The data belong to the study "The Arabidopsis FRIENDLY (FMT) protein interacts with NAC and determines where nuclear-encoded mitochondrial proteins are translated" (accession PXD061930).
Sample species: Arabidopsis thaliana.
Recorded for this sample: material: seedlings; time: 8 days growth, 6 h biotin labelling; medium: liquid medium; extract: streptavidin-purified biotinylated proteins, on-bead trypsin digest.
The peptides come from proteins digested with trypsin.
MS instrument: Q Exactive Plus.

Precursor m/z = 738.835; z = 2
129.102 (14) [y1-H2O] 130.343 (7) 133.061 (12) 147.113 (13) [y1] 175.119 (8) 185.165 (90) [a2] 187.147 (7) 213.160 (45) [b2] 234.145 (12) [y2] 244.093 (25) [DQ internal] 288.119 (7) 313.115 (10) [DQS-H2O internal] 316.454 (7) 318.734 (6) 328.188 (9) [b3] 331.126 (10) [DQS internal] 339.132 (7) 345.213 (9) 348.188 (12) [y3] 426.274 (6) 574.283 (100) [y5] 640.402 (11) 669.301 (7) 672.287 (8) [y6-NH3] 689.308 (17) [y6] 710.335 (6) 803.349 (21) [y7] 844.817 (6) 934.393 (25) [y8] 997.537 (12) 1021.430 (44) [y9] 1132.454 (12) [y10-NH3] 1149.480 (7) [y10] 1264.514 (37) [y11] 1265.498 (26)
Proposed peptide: LVDQSMNDPENSK, 0.99
Elemental formula: C59H97N17O25S; Calculated monoisotopic mass: 1475.6562 Da; Backbone bonds with an ion: 10 of 12; Precursor neutral mass: 1475.655 Da; Stretches of unproven order: L1-V2, P9-E10